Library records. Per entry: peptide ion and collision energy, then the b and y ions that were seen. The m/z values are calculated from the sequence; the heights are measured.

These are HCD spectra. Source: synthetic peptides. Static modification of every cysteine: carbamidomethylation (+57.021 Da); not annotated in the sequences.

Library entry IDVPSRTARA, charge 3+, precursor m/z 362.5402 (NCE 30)
(486.765,100.0) (y9 2+)
(429.251,98.0) (y8 2+)
(379.717,60.0) (y7 2+)
(229.118,9.0) (b2)
(420.732,6.0) (b8 2+)
(246.156,2.0) (y2)
(317.193,2.0) (y3)
(331.191,2.0) (y6 2+)
(418.241,2.0) (y4)
(758.427,2.0) (y7)

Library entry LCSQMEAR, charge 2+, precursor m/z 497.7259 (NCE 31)
(721.330,100.0) (y6)
(881.360,30.0) (y7)
(274.122,18.0) (b2)
(441.184,13.0) (y7 2+)
(506.239,13.0) (y4)
(634.298,13.0) (y5)
(246.156,10.0) (y2)
(375.199,6.0) (y3)
(175.119,4.0) (y1)
(361.154,1.0) (b3)
(489.213,1.0) (b4)

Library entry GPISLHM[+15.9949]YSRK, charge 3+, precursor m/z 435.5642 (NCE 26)
(575.805,100.0) (y9 2+)
(519.263,98.0) (y8 2+)
(155.081,33.0) (b2)
(419.205,20.0) (y6 2+)
(475.747,13.0) (y7 2+)
(700.345,7.0) (y5)
(553.309,5.0) (y4)
(268.166,4.0) (b3)
(350.676,4.0) (y5 2+)
(624.332,3.0) (y10 2+)
(147.113,2.0) (y1)
(355.198,2.0) (b4)
(837.404,2.0) (y6)

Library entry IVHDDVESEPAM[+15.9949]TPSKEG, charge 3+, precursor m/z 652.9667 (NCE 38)
(517.262,100.0) (y5)
(580.273,81.0) (b5)
(679.341,57.0) (b6)
(350.219,51.0) (b3)
(333.177,32.0) (y3)
(808.384,32.0) (b7)
(618.309,29.0) (y6)
(933.435,22.0) (y9)
(465.246,21.0) (b4)
(420.209,18.0) (y4)
(895.416,16.0) (b8)
(765.345,15.0) (y7)
(1024.458,15.0) (b9)
(836.382,13.0) (y8)
(259.134,9.0) (y5 2+)
(290.640,5.0) (b5 2+)
(205.082,4.0) (y2)
(213.160,3.0) (b2)
(448.211,3.0) (b8 2+)
(1192.548,1.0) (b11)

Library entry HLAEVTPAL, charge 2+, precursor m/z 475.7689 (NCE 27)
(300.192,100.0) (y3)
(651.346,96.0) (b6)
(819.436,39.0) (b8)
(132.102,38.0) (y1)
(550.298,26.0) (b5)
(251.150,18.0) (b2)
(451.230,11.0) (b4)
(326.177,8.0) (b6 2+)
(401.239,7.0) (y4)
(203.139,5.0) (y2)
(374.703,5.0) (b7 2+)
(322.187,4.0) (b3)
(410.222,4.0) (b8 2+)

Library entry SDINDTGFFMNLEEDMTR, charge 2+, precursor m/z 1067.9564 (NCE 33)
(1285.555,100.0) (y10)
(1138.487,83.0) (y9)
(1007.446,77.0) (y8)
(1489.645,58.0) (y12)
(780.319,54.0) (y6)
(407.207,51.0) (y3)
(651.277,41.0) (y5)
(893.403,34.0) (y7)
(1432.624,31.0) (y11)
(522.234,29.0) (y4)
(175.119,27.0) (y1)
(1590.693,27.0) (y13)
(316.150,19.0) (b3)
(203.066,14.0) (b2)
(545.220,14.0) (b5)
(276.167,11.0) (y2)
(430.193,10.0) (b4)
(646.268,9.0) (b6)
(1705.720,9.0) (y14)
(703.289,4.0) (b7)
(850.358,3.0) (b8)
(997.426,3.0) (b9)

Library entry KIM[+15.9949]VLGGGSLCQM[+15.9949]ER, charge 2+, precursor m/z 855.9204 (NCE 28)
(1110.467,100.0) (y10)
(1223.551,45.0) (y11)
(601.374,28.0) (b5)
(1053.445,24.0) (y9)
(1322.619,19.0) (y12)
(488.290,17.0) (b4)
(175.119,10.0) (y1)
(739.286,10.0) (y5)
(389.222,9.0) (b3)
(996.424,9.0) (y8)
(852.370,7.0) (y6)
(1469.655,7.0) (y13)
(658.396,6.0) (b6)
(735.331,6.0) (y13 2+)
(242.186,5.0) (b2)
(579.255,5.0) (y4)
(939.402,5.0) (y7)
(612.279,4.0) (y11 2+)
(304.162,3.0) (y2)
(451.197,3.0) (y3)
(715.417,3.0) (b7)
(1582.739,3.0) (y14)
(972.555,2.0) (b10)
(1536.722,2.0) (b14)